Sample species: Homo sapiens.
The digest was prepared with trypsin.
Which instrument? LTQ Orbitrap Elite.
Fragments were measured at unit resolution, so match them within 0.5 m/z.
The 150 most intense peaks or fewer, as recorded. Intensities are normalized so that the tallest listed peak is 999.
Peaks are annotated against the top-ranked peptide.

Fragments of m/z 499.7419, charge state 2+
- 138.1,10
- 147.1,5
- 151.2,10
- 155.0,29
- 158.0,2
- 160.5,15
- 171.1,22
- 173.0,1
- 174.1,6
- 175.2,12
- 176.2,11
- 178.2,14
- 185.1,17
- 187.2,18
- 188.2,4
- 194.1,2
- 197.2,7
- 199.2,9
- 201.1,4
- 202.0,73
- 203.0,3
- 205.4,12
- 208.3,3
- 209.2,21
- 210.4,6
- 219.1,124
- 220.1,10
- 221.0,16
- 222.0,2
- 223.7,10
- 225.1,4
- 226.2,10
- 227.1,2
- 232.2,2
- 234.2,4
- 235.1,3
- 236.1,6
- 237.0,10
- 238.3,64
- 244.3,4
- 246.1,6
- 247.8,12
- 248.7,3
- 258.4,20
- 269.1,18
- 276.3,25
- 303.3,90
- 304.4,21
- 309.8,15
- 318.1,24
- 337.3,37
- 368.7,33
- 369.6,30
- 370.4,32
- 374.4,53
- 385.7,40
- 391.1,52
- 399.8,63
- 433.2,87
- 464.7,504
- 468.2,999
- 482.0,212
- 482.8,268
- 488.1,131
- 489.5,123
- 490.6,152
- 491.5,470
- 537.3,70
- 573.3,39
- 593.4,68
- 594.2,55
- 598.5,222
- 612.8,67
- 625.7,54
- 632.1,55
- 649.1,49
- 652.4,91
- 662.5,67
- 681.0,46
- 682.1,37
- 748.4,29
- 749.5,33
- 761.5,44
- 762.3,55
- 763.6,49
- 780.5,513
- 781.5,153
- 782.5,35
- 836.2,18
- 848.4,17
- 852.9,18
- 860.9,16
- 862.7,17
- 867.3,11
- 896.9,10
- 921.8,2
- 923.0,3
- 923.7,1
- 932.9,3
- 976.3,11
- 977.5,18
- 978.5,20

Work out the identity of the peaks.
y2 (238.3), y3 (337.3), y5 (537.3), y6 (652.4), y7 (780.5), y8²⁺ (464.7), b2 (219.1), b7 (761.5), prec-H2O²⁺ (490.6), y7 13C (781.5)

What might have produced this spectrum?
1) AM(+15.99)QDAEVSK(+4.03) (99%)

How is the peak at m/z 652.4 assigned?
mz=652.4; ion=y6; description=the last 6 residues (DAEVSK), charge 1+

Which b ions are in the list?
b2 and b7.